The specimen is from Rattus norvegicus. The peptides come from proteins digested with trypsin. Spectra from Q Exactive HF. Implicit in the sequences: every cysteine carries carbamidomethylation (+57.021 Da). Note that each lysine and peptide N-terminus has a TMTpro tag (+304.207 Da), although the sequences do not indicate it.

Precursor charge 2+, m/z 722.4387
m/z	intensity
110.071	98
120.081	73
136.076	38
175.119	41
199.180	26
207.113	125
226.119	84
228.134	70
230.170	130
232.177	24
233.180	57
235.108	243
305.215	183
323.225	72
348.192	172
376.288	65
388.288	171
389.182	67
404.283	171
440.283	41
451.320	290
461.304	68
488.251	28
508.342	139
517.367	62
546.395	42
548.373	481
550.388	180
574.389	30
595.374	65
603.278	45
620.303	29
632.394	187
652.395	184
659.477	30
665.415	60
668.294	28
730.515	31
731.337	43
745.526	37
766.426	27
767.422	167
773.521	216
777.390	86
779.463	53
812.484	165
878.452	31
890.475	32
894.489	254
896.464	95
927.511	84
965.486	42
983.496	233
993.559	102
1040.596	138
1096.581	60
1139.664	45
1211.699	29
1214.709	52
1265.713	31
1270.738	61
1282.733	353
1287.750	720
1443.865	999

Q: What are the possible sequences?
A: VLDFDVK - 99%

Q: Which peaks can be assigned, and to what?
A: [(1443.865, "p"), (451.320, "y1"), (894.489, "b5"), (632.394, "b3"), (305.215, "cleaved tag"), (550.388, "y2"), (404.283, "b1"), (812.484, "y4"), (1040.596, "y6"), (993.559, "b6"), (927.511, "y5"), (120.081, "immonium F"), (376.288, "a1"), (517.367, "b2"), (665.415, "y3"), (779.463, "b4")]

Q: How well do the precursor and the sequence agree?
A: m/z calculated: 722.4388. Resulting error: -0.1 ppm.

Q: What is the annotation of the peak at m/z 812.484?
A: At m/z 812.484: y4, corresponding to the last 4 residues (FDVK), charge 1+.

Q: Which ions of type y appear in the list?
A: y1, y2, y3, y4, y5 and y6.

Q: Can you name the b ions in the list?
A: b1, b2, b3, b4, b5 and b6.